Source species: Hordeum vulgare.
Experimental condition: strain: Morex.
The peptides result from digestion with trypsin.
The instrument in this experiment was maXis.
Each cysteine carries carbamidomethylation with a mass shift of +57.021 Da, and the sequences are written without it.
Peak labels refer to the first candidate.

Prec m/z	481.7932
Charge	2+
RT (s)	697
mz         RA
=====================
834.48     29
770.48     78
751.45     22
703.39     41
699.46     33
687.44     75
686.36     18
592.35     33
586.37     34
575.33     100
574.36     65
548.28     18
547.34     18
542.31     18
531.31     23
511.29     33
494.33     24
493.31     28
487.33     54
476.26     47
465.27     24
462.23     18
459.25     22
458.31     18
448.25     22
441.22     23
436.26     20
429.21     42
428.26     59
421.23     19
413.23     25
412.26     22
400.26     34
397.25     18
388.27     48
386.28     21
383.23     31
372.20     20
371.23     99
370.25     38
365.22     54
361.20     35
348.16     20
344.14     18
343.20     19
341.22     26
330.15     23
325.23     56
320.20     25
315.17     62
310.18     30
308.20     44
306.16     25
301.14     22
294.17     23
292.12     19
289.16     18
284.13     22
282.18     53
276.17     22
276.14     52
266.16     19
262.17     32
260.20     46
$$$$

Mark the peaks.
575.33	b5
371.23	y3-17
770.48	y7-64
687.44	y6
574.36	y5
315.17	internal-SVQ
428.26	internal-LSVQ
487.33	y4
276.14	b2
476.26	b4
703.39	b6
370.25	y3-18
834.48	y7
341.22	internal-VQL
330.15	internal-M[Oxidation]LS-18
348.16	internal-M[Oxidation]LS
372.20	b3-17
343.20	b6-18(2+)
686.36	b6-17

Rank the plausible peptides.
KM[Oxidation]LSVQLK
ID confidence: secure

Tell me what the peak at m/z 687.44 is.
m/z 687.44 is assigned as y6, that is, the last 6 residues (LSVQLK), charge 1+.

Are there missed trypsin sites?
Yes; the enzyme missed 1, after K1.